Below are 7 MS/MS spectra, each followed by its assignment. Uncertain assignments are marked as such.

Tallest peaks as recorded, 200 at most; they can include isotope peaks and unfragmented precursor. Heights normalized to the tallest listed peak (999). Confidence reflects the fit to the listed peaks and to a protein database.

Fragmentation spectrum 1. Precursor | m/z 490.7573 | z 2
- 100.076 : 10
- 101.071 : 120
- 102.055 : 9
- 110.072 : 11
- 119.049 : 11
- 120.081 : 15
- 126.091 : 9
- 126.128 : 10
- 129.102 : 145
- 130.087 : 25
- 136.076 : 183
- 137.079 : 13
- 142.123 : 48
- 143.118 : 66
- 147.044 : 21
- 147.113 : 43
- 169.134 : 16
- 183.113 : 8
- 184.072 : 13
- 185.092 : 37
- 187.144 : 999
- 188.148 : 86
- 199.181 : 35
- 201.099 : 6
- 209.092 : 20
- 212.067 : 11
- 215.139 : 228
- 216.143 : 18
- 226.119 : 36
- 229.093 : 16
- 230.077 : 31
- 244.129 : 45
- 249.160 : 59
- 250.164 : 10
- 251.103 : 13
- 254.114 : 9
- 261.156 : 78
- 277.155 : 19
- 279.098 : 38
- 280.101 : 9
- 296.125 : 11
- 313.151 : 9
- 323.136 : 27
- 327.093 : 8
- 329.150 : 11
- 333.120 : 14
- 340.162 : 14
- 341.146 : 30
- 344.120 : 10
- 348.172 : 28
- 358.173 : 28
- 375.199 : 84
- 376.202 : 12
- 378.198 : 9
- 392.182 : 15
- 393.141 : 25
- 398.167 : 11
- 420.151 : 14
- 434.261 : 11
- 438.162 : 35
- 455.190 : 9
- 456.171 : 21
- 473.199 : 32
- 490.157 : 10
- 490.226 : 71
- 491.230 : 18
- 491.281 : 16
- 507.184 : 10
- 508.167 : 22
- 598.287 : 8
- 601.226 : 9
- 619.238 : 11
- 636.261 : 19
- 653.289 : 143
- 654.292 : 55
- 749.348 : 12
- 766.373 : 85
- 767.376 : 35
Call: TLYLDNNK
Estimated probability: 0.90
Alternative assignments: TLLYDNNK (0.05)
The peaks leave doubt about the order of one residue pair.
Calculated monoisotopic mass: 979.4975 Da; Share of listed intensity explained: 65%; Cleavage: one end was not made by the enzyme; Order not shown by the fragments: T1-L2, L4-D5
Explained peaks for the leading candidate:
ion	m/z
y1	147.113
y2	261.156
y3	375.199
y6	766.373
b2	215.139
b3	378.198
y1-H2O	129.102
y1-NH3	130.087
y2-NH3	244.129
y3-NH3	358.173
y4-NH3	473.199
y6-NH3	749.348
a2	187.144
internal NN-CO	201.099
internal NN	229.093
internal DN	230.077
internal LY-CO	249.160
internal LY	277.155
internal DNN	344.120
internal YLD	392.182
immonium Y	136.076
immonium Y 13C	137.079
a2 13C	188.148
b2 13C	216.143
internal LY-CO 13C	250.164
y3 13C	376.202
y6 13C	767.376

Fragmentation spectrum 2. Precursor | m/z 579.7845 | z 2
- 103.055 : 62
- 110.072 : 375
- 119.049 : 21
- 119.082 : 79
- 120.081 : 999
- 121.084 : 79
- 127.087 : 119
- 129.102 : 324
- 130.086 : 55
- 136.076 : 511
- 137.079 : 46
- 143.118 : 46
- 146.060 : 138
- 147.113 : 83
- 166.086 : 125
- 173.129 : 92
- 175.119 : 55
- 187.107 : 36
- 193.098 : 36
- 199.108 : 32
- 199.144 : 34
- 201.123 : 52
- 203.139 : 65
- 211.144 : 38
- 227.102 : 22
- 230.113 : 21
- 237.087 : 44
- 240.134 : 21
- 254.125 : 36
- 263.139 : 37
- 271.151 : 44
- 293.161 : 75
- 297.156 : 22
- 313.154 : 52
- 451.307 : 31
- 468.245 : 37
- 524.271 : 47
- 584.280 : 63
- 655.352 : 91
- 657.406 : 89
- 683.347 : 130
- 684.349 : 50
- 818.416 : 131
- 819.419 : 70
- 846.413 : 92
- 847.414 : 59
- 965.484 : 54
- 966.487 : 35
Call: NRPESVYFF
Estimated probability: 0.80
Explained peaks:
ion	m/z
y1	166.086
y2	313.154
b2	271.151
b5	584.280
b6	683.347
b7	846.413
b2-NH3	254.125
a6	655.352
a7	818.416
internal SV	187.107
internal PE-CO	199.108
internal PE	227.102
internal VY	263.139
immonium F	120.081
immonium Y	136.076
immonium F 13C	121.084
immonium Y 13C	137.079
b6 13C	684.349
a7 13C	819.419
b7 13C	847.414

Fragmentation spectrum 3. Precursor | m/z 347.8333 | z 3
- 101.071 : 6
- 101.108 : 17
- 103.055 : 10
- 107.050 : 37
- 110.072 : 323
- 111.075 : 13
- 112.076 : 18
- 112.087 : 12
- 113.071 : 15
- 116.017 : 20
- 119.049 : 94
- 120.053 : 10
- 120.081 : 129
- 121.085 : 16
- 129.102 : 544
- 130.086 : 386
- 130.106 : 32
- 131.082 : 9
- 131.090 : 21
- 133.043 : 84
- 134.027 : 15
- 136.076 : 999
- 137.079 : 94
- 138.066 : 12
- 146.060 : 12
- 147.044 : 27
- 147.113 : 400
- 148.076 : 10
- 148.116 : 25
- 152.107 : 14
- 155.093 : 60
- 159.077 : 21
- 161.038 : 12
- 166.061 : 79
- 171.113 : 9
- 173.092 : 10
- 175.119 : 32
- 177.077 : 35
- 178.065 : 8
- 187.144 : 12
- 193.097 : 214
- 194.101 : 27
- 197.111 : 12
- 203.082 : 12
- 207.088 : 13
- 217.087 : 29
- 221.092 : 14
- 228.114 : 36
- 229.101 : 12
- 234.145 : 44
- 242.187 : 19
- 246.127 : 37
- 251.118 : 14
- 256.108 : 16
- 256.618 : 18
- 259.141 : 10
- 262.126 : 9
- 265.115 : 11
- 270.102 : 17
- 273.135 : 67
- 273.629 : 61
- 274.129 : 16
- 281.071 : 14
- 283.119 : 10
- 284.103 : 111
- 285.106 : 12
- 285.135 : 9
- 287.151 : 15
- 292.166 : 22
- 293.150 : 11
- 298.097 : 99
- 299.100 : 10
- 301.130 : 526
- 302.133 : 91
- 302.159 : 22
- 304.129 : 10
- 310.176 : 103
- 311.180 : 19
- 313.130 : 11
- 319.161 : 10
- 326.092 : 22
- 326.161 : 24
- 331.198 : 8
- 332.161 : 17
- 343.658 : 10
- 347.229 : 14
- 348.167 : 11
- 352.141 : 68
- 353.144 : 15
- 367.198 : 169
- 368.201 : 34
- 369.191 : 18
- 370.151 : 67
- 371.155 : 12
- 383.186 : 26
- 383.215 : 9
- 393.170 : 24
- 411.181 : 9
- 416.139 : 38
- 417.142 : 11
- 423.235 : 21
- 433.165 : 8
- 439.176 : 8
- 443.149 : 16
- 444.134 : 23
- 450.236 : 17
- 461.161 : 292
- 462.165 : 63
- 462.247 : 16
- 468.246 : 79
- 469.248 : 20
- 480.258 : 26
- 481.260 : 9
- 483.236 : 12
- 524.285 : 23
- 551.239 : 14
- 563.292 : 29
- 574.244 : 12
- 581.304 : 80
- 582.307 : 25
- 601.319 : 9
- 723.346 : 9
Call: YHC[Carbamidomethyl]LTGYK
Estimated probability: 0.99
Calculated monoisotopic mass: 1040.4750 Da; Share of listed intensity explained: 71%; Order not shown by the fragments: Y1-H2
Explained peaks:
ion	m/z
y1	147.113
y2	310.176
y3	367.198
y4	468.246
b2	301.130
b3	461.161
b4	574.244
y1-H2O	129.102
y1-NH3	130.086
y2-H2O	292.166
y2-NH3	293.150
y4-H2O	450.236
y6-H2O	723.346
b2-H2O	283.119
b3-H2O	443.149
a2	273.135
a3	433.165
internal TG-CO	131.082
internal TG	159.077
internal GY-CO	193.097
internal GY	221.092
internal HC[Carbamidomethyl]-CO	270.102
internal HC[Carbamidomethyl]	298.097
internal HC[Carbamidomethyl]L	411.181
immonium K	101.108
immonium H	110.072
immonium C(cam)	133.043
immonium Y	136.076
immonium H 13C	111.075
y1-H2O 13C	130.106
y1-NH3 13C	131.090
immonium Y 13C	137.079
y1 13C	148.116
internal GY-CO 13C	194.101
internal HC[Carbamidomethyl] 13C	299.100
b2 13C	302.133
y2 13C	311.180
y3 13C	368.201
b3 13C	462.165
y4 13C	469.248

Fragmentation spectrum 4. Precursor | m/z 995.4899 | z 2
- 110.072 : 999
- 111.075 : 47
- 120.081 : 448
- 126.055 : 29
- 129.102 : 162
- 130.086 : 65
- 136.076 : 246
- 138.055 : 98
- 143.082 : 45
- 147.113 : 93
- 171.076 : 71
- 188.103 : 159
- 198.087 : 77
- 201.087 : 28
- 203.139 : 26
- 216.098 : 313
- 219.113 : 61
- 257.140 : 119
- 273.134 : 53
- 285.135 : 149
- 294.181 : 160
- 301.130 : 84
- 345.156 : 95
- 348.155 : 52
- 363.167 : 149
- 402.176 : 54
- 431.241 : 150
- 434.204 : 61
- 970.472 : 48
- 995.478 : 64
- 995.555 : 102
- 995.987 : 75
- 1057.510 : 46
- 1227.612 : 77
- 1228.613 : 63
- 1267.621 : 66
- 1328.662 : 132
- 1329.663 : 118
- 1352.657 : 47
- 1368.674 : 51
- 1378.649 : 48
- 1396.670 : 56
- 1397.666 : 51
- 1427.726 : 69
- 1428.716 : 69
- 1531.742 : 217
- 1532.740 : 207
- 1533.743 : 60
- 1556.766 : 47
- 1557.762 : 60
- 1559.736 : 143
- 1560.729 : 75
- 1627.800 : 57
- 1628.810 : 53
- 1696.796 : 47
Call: not identified

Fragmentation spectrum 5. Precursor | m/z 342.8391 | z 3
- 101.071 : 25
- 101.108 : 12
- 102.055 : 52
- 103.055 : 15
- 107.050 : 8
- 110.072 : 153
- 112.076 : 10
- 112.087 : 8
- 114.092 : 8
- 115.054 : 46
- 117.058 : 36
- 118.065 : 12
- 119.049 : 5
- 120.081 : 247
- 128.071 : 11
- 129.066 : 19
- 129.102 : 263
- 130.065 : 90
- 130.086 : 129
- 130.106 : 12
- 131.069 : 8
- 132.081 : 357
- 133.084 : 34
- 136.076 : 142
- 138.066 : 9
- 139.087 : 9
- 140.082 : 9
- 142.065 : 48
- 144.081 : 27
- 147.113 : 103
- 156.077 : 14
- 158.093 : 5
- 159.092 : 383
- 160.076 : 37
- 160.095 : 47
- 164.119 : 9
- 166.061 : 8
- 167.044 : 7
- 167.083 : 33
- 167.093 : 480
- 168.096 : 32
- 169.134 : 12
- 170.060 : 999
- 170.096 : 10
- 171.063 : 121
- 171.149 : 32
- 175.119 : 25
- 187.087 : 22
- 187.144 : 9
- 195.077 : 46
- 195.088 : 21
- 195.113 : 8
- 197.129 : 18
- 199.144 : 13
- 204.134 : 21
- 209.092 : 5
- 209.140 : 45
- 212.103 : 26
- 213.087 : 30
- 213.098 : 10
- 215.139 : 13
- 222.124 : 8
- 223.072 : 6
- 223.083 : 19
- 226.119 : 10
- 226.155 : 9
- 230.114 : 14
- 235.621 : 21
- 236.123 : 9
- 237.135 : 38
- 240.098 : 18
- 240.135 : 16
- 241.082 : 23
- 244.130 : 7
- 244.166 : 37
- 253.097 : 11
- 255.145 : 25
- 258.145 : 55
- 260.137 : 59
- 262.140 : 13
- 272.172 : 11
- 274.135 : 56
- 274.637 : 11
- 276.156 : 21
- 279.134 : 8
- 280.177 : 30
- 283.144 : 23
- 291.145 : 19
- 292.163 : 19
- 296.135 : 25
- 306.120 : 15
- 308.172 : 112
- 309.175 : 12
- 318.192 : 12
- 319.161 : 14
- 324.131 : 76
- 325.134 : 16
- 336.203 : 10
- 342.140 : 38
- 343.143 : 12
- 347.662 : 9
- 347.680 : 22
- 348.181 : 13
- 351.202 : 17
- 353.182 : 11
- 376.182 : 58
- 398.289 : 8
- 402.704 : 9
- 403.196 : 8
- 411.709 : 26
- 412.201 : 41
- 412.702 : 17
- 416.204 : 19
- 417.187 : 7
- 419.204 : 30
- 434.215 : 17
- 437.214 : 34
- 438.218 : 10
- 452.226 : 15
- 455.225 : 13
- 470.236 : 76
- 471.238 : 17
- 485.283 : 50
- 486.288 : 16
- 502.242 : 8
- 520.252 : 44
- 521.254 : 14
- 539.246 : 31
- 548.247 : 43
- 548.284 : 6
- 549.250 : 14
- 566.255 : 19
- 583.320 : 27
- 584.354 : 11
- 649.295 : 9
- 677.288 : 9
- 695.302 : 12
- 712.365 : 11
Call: WQELH[Carbamidomethyl]EK
Estimated probability: 0.75
Explained peaks:
ion	m/z
y1	147.113
y2	276.156
y3	470.236
y3²⁺	235.621
y4	583.320
y4²⁺	292.163
y4³⁺	195.113
y5	712.365
b5²⁺	376.182
y1-H2O	129.102
y1-NH3	130.086
y2-H2O	258.145
y3-H2O	452.226
y5-H2O²⁺	347.680
y6-H2O²⁺	411.709
y6-NH3²⁺	412.201
internal ELH[Carbamidomethyl]-H2O	419.204
internal ELH[Carbamidomethyl]	437.214
internal ELH[Carbamidomethyl]E	566.255
immonium Q	101.071
immonium K	101.108
immonium E	102.055
immonium H	110.072
immonium W	159.092
y1-H2O 13C	130.106
immonium W 13C	160.095
y3²⁺ 13C	236.123
y5-H2O²⁺ 13C	348.181
y6-NH3²⁺ 13C	412.702
internal ELH[Carbamidomethyl] 13C	438.218
y3 13C	471.238

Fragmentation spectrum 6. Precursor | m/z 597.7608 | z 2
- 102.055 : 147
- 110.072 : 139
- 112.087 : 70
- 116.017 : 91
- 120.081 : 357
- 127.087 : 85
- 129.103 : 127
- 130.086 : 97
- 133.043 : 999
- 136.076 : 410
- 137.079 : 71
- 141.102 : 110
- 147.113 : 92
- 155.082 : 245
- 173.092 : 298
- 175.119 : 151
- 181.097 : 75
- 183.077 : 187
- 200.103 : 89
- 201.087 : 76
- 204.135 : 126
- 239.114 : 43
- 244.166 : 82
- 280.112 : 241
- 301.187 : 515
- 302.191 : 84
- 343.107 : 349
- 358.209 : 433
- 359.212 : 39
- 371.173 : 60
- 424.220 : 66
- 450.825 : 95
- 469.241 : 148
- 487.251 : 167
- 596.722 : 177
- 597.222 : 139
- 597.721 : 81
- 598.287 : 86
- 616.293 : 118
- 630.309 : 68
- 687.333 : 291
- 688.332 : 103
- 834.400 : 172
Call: EAC[Carbamidomethyl]FAEE[Carbamidomethyl]GPK
Estimated probability: 0.70
Explained peaks:
ion	m/z
y1	147.113
y2	244.166
y3	301.187
y4	487.251
y5	616.293
y6	687.333
y7	834.400
b2	201.087
y1-H2O	129.103
y1-NH3	130.086
y4-H2O	469.241
b2-H2O	183.077
b3-H2O	343.107
a1	102.055
a2	173.092
internal GP-CO	127.087
internal GP	155.082
immonium F	120.081
immonium C(cam)	133.043
y3 13C	302.191
y6 13C	688.332

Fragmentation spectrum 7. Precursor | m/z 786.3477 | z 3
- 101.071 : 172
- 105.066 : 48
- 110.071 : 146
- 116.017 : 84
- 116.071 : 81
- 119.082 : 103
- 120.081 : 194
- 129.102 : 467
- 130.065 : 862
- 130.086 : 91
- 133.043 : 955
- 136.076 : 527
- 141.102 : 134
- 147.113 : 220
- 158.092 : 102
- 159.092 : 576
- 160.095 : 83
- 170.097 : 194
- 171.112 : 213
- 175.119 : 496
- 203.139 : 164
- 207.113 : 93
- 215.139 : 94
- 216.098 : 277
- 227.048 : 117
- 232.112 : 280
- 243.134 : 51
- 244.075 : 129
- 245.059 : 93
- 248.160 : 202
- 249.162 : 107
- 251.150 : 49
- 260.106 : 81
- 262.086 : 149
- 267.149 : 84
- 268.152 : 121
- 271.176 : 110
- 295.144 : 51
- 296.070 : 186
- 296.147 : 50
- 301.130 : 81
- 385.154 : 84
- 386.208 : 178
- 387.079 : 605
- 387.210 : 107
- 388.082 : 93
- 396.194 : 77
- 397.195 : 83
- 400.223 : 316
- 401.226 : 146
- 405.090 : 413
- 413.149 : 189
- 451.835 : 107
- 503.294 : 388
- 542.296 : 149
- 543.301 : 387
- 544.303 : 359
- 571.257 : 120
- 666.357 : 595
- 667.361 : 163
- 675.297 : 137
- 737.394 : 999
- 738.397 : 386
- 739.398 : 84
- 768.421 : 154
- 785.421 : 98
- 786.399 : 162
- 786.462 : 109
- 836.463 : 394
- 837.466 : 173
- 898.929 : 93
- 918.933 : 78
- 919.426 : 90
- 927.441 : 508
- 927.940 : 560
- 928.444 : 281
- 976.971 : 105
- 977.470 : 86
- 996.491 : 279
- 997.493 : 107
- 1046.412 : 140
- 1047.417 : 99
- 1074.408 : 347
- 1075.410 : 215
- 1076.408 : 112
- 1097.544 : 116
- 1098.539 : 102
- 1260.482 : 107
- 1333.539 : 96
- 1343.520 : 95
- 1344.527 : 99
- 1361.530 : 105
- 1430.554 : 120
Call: none found

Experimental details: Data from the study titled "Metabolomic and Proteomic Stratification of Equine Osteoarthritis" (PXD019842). The material is from Equus caballus. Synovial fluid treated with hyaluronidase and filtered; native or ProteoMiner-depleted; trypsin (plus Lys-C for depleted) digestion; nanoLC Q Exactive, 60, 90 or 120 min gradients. Protein cleavage by trypsin. The data come from Q Exactive.